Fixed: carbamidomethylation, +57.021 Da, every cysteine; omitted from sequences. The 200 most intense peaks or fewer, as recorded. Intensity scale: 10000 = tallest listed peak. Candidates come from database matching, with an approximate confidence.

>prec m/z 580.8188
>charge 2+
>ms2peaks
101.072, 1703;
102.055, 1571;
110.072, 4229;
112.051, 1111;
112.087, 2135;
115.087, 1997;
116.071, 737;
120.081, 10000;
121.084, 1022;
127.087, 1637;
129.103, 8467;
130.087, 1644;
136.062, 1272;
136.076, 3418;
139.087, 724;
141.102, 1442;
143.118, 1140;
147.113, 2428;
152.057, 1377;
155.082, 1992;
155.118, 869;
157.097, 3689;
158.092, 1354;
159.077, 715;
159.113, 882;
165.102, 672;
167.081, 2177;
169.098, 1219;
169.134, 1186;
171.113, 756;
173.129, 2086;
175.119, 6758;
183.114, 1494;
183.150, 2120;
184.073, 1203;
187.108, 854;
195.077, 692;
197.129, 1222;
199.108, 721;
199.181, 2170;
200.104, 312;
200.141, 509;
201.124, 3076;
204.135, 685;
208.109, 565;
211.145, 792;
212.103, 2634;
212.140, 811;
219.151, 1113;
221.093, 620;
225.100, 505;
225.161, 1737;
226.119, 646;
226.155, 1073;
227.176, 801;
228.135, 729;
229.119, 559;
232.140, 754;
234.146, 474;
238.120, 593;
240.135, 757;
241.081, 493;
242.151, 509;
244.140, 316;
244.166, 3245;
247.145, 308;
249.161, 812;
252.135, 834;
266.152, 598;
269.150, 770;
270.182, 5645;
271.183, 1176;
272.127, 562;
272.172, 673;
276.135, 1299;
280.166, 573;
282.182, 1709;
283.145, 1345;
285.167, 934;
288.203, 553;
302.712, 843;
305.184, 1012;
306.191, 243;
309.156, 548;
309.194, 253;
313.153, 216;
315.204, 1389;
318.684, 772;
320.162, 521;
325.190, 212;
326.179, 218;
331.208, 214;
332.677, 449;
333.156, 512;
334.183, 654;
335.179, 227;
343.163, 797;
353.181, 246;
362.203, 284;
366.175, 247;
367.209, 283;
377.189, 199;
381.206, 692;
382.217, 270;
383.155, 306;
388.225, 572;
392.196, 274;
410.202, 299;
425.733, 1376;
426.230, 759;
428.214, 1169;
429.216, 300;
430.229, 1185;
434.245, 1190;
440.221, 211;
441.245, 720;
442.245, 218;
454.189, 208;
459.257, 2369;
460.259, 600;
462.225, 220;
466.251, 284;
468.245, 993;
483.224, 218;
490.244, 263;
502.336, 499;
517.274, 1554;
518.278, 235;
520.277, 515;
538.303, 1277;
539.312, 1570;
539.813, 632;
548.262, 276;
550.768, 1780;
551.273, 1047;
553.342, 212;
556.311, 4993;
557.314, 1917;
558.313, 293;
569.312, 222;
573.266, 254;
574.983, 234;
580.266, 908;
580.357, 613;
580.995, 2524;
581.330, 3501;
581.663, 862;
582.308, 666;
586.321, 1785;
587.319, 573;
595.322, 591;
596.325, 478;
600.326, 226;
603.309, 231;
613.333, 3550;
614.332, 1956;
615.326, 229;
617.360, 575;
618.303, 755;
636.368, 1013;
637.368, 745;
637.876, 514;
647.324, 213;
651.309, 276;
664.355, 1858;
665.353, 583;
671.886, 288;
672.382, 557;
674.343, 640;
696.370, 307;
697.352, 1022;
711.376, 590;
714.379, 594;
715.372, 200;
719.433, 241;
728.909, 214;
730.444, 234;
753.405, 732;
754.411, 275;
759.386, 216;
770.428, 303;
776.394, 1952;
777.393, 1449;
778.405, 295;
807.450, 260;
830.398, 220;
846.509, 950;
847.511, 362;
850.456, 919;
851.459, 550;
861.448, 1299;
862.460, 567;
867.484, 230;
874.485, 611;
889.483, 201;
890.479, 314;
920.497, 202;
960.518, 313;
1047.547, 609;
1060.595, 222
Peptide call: ISVFQGVDAPK
Assignment confidence: confident, 99%
Modifications: none | Elemental formula: C53H85N13O16 | Mass error: -0.6 ppm | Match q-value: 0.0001 | Protein's organism: Neurospora crassa | Neutral mass: 1159.623 Da
Ion assignments: 120.081 F immonium | 129.103 y1-H2O | 244.166 y2 | 201.124 b2 | 147.113 y1 | 173.129 a2 | 586.321 y6 | 282.182 b3-H2O | 101.072 Q immonium | 130.087 y1-NH3 | 183.114 b2-H2O | 315.204 y3 | 861.448 y8 | 430.229 y4 | 226.155 y2-H2O | 121.084 F immonium isotope | 697.352 y7-NH3 | 343.163 int(GVDA) | 1047.547 y10 | 714.379 y7 | 587.319 y6 isotope | 272.127 int(GVD) | 333.156 int(FQG) | 960.518 y9 | 696.370 y7-H2O

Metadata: The biological source of the sample is Neurospora crassa. Enzyme: trypsin. Mass spectrometer: Q Exactive.